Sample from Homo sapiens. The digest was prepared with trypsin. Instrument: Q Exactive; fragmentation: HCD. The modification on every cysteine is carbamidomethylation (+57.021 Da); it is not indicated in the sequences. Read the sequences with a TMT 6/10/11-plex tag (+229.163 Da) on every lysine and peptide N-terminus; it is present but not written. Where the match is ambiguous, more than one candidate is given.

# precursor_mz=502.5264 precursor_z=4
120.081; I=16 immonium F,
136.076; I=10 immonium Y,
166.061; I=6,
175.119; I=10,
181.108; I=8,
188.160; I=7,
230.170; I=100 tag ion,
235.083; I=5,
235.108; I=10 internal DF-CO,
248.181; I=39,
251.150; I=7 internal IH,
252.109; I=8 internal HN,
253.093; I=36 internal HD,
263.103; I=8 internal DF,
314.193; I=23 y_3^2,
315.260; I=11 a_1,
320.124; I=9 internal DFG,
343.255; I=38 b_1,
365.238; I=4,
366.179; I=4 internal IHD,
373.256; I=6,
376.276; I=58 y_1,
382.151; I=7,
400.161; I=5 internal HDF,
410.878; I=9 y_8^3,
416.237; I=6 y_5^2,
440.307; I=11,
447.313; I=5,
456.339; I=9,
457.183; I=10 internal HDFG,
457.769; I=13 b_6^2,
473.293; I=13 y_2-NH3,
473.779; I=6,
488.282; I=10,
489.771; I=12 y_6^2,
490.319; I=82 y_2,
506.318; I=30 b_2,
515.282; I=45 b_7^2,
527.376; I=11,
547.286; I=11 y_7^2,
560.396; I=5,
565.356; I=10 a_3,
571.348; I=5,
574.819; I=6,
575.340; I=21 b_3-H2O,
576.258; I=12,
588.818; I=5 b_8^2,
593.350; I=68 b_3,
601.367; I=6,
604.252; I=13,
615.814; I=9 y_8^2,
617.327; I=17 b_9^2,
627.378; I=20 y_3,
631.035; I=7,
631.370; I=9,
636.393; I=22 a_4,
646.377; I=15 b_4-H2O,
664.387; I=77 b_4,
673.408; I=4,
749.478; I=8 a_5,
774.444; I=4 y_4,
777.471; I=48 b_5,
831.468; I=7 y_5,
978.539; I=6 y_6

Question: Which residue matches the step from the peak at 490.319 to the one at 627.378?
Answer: Taking the difference yields 137.059, in agreement with histidine (H), residue mass 137.059.

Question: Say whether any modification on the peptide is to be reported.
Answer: The answer is no.

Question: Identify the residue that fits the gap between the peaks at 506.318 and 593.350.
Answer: The two peaks differ by 87.032; this matches serine (S), residue mass 87.032.

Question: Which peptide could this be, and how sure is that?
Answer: LYSAIHDFGFHNK
Probability: 99%
Close rivals: none in contention

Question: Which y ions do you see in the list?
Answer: y1, y2, y3, y4, y5, y6, y7 and y8.

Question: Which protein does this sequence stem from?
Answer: Annexin A10 (ANXA10, Q9UJ72), residues 256 to 268.

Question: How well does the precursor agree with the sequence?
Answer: m/z calculated: 502.5268. Resulting error: -0.7 ppm.